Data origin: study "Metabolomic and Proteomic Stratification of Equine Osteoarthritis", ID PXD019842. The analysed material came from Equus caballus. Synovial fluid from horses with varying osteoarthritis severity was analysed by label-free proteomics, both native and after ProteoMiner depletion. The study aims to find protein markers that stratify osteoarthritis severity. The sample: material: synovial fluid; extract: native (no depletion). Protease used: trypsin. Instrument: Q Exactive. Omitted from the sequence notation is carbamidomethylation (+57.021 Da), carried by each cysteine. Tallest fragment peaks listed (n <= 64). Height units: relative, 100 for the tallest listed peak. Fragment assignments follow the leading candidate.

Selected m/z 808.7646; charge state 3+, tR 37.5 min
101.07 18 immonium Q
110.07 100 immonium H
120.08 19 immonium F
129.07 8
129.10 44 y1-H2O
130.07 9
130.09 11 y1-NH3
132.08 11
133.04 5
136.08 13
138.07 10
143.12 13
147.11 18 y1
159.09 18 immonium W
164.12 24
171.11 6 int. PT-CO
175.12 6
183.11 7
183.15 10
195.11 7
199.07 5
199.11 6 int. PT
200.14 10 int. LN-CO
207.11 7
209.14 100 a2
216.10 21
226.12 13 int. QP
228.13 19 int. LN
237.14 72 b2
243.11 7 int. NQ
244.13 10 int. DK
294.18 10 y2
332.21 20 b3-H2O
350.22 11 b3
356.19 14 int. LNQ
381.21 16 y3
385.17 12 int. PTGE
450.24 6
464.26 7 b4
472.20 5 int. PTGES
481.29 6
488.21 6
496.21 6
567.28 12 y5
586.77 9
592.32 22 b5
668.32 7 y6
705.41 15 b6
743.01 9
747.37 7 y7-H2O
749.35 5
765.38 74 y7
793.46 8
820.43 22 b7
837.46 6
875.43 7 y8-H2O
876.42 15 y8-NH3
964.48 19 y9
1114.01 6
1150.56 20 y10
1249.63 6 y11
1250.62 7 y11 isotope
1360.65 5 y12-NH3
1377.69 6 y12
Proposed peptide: HVLNQIDKVQVWAQPTGESFK
Confidence in the match: secure, 99%
Calculated mass: 2423.2597 Da; Precursor error: +5.0 ppm; Intensity explained: 78%; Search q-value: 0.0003; Source protein: Alpha-2-HS-glycoprotein (AHSG, A0A5F5Q0V8); Position in protein: 58-78; Observed mass: 2423.272 Da